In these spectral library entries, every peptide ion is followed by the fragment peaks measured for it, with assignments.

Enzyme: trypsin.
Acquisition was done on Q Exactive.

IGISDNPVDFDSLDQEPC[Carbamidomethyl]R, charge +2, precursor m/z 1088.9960
157.097	3	?
169.134	4	?
171.113	4	b2
175.119	3	y1
183.113	4	?
185.165	3	?
205.101	4	?
213.160	3	?
223.108	3	?
233.096	2	?
258.145	2	int. GIS
312.155	6	int. PVD
317.109	5	int. SDN
355.161	3	int. QEP
373.172	3	int. GISD
415.176	6	y3-NH3
432.203	29	y3
442.194	2	?
452.178	3	?
459.222	2	int. PVDF
468.246	3	b5-H2O
470.187	5	int. DQEP
476.272	2	?
486.256	5	b5
487.216	4	?
537.266	3	?
555.277	4	?
561.246	8	y4
565.261	3	?
574.251	4	int. PVDFD
583.272	8	b6-NH3
600.300	4	b6
672.278	5	y5-NH3
689.304	34	y5
804.330	15	y6
832.443	5	?
837.437	2	?
917.415	7	y7
945.527	3	?
952.463	3	?
1004.447	44	y8
1051.531	2	?
1059.570	8	?
1119.475	29	y9
1229.674	5	?
1266.544	46	y10
1280.603	7	?
1351.638	6	?
1358.724	3	?
1363.564	2	y11-H2O
1364.552	4	y11-NH3
1381.572	58	y11
1464.734	2	?
1480.641	15	y12
1482.631	2	?
1559.685	2	y13-H2O
1560.676	5	y13-NH3
1577.690	100	y13
1590.804	10	?
1676.875	20	?
1691.731	16	y14
1806.760	5	y15
1892.774	2	?
1893.796	3	y16
Certainty: high, 99%

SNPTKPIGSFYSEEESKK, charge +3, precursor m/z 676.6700
147.112	7	y1
157.061	22	?
159.092	4	?
171.113	10	int. IG
174.088	4	a2
175.119	7	?
183.149	14	?
185.056	12	b2-NH3
199.108	11	int. PT
199.995	3	?
200.007	15	?
202.082	24	b2
204.134	4	?
216.098	3	?
216.134	13	int. SK
217.082	4	int. SE
230.150	9	int. TK
240.135	4	?
243.108	4	?
268.166	3	int. PIG
275.171	5	?
327.203	16	int. PTK
340.162	3	?
362.241	11	y3
383.207	3	?
396.771	3	?
398.171	4	int. SFY
400.737	8	?
462.256	5	?
491.283	7	y4
503.225	4	?
524.260	6	?
602.317	3	y5-H2O
605.205	3	?
620.327	5	y5
632.308	4	?
659.323	5	?
660.307	22	?
663.386	4	?
669.361	5	?
681.391	5	?
747.496	4	?
749.369	18	y6
751.366	12	?
815.421	5	?
819.393	5	?
828.461	6	?
836.400	75	y7
865.421	4	?
882.113	4	?
882.476	4	b9
937.453	6	?
999.465	53	y8
1029.529	4	b10
1046.500	4	?
1146.533	5	y9
1290.582	27	y11
1403.683	5	y12
1482.708	4	y13-H2O
1500.724	100	y13
1503.401	5	?
1827.919	13	?
1992.475	6	?
2004.152	6	?
Certainty: high, 99%

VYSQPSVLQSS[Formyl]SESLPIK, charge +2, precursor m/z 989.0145
136.075	15	imm Y
147.113	5	y1
167.082	2	int. PS-H2O
183.150	5	int. LP-CO
185.092	4	int. PS
198.088	2	int. SQ-H2O
211.145	3	int. LP
216.098	7	int. SQ
235.144	29	a2
251.103	3	int. YS
263.139	27	b2
266.150	8	int. PSV-H2O
284.160	9	int. PSV
332.162	4	b3-H2O
349.188	6	?
350.172	7	b3
357.250	37	y3
361.152	2	int. YSQ-H2O
367.199	5	?
369.251	2	?
379.162	4	int. YSQ
387.141	6	?
387.166	2	?
389.147	3	?
395.193	2	?
397.245	3	int. PSVL
449.690	2	?
460.220	5	b4-H2O
463.230	2	?
470.336	5	y4
478.230	2	b4
481.240	1	?
525.305	7	int. PSVLQ
557.366	6	y5
612.337	2	int. PSVLQS
686.411	3	y6
711.301	1	?
729.307	2	?
773.440	30	y7
805.430	3	y15-H2O(2+)
870.456	2	y8-H2O
888.468	22	y8
957.487	3	y9-H2O
975.503	37	y9
979.584	2	?
1012.464	2	?
1085.552	3	y10-H2O
1086.526	20	y10-NH3
1103.553	13	y10
1119.607	2	?
1125.548	5	?
1143.547	6	?
1181.601	2	?
1216.645	45	y11
1259.829	2	?
1268.596	2	?
1315.709	9	y12
1402.738	11	y13
1481.783	2	y14-H2O
1482.771	3	y14-NH3
1499.795	100	y14
1548.432	6	?
1548.681	7	?
1715.405	2	?
Certainty: fairly high, 85%

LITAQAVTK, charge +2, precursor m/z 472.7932
69.071	1	?
72.082	7	imm V
74.061	2	imm T
84.045	3	imm Q-NH3
84.081	8	imm K-NH3
86.051	2	?
86.097	100	imm L/I
101.071	6	imm Q
104.053	2	?
110.072	8	?
112.087	2	?
116.071	6	?
120.081	2	?
129.102	8	y1-H2O
130.086	4	y1-NH3
136.076	5	?
139.124	7	?
145.097	2	int. TA-CO
147.113	7	y1
157.134	6	?
158.093	3	?
173.092	5	int. TA
173.128	1	?
175.119	15	?
185.129	4	?
187.144	2	int. IT-CO
199.181	48	a2
199.509	3	?
200.103	4	int. AQ
201.124	1	y4-NH3(2+)
213.087	2	?
215.139	1	int. IT
227.175	9	b2
229.129	2	?
248.161	5	y2
255.109	2	?
260.197	3	?
271.140	2	int. AQA
272.161	1	int. AVT
288.203	2	?
299.136	2	?
299.172	3	int. QAV
301.151	7	int. TAQ
326.146	2	?
343.174	3	?
347.229	6	y3
354.178	2	?
372.188	16	int. TAQA
418.266	8	y4
443.261	2	?
453.246	1	?
455.269	1	?
456.256	8	?
529.300	2	y5-NH3
543.263	8	?
546.325	5	y5
572.305	2	?
617.363	7	y6
655.307	2	?
700.399	1	y7-H2O
718.410	38	y7
726.341	2	?
728.388	2	?
831.492	1	y8
Certainty: high, 99%